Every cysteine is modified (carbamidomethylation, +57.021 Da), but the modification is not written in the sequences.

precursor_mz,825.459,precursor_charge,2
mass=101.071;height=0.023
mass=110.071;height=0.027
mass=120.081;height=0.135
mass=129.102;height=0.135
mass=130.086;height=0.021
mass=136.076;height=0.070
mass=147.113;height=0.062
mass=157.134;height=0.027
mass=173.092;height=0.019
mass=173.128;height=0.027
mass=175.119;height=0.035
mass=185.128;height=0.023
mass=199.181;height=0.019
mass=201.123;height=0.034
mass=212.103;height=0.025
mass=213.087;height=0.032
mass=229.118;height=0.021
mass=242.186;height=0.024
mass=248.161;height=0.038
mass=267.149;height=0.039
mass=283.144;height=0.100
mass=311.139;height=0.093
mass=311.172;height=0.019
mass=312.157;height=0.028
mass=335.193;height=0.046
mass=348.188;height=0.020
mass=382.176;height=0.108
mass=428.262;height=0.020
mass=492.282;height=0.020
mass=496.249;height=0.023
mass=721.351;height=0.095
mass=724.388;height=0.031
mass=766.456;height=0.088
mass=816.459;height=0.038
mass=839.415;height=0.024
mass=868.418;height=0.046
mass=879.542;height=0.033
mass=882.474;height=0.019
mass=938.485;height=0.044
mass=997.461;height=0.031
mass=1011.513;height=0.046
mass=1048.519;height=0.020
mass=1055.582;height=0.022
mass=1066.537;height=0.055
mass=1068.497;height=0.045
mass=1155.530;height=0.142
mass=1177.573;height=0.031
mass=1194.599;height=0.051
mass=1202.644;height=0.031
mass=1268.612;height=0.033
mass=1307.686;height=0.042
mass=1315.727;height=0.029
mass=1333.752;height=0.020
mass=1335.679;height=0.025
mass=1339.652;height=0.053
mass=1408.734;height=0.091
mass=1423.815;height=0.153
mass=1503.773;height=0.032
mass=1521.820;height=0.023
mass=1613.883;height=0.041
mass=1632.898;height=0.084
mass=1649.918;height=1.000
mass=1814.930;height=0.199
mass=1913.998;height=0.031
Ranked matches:
#1 KLTLQQVDEFLSTK [99%]
Elemental formula: C74H124N18O24; Monoisotopic mass: 1648.9036 Da; Backbone bonds with an ion: 13 of 13; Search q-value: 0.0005; Order not shown by the fragments: none
Peak annotations:
* 101.071 = Imm-Q
* 120.081 = Imm-F
* 129.102 = y(1)-H2O
* 130.086 = y(1)-NH3
* 147.113 = y(1)
* 242.186 = b(2)
* 248.161 = y(2)
* 335.193 = y(3)
* 724.388 = y(6)
* 816.459 = precursor-H2O(2+)
* 839.415 = y(7)
* 938.485 = y(8)
* 1055.582 = b(9)
* 1066.537 = y(9)
* 1177.573 = y(10)-NH3
* 1194.599 = y(10)
* 1202.644 = b(10)
* 1307.686 = y(11)
* 1315.727 = b(11)
* 1408.734 = y(12)
* 1521.820 = y(13)
* 1649.918 = precursor

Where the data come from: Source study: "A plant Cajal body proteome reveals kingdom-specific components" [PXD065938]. Sample species: Nicotiana benthamiana. Sample details: material: leaf nuclear fractions and isolated Cajal bodies; extract: fluorescence-activated sorted nuclei and particles, crosslink reversed; method: label-free, Orbitrap Exploris 480, top20 HCD; pooled peak list. Proteins were digested with trypsin. Peaks come from MaxQuant's processed lists, in which most multiply charged fragments are given as 1+.